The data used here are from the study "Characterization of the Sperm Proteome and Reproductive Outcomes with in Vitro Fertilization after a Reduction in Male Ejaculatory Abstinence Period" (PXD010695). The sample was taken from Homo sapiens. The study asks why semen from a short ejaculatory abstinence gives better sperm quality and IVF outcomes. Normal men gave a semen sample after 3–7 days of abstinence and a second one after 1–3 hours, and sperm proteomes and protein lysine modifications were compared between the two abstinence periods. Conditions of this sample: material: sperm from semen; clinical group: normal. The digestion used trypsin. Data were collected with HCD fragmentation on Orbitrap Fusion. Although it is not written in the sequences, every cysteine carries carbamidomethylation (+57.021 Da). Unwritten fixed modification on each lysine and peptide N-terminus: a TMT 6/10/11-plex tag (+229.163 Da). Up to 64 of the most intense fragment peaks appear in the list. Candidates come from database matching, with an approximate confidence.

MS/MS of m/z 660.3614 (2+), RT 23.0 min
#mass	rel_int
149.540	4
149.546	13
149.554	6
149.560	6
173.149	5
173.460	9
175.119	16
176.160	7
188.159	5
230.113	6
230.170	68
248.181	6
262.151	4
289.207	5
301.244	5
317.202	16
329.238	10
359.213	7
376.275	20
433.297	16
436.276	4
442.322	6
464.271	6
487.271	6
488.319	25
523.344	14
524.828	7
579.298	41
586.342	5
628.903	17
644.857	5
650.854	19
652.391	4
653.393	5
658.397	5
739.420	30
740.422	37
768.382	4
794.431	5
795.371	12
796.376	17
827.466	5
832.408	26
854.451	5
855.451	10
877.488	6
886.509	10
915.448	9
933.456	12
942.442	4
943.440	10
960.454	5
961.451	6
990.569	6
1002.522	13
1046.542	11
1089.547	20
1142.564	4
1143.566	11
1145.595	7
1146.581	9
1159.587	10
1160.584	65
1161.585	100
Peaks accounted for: 175.119 = y1, 230.170 = intact tag, 359.213 = b1, 487.271 = b2, 488.319 = y4, 586.342 = b3, 832.408 = b5, 915.448 = b6-H2O, 933.456 = b6, 1046.542 = b7
Best hit: EQVMDTLVR, strong
Mods: only the fixed ones
Chemical formula: C53[13C]4H99N14[15N]O18S
Calculated monoisotopic mass: 1318.7118 Da
Error: -2.7 ppm
Explained intensity: 21%
Bond coverage: 7 of 8
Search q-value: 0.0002
Taxon: Homo sapiens
Measured neutral mass: 1318.708 Da
Stretches of unproven order: M4-D5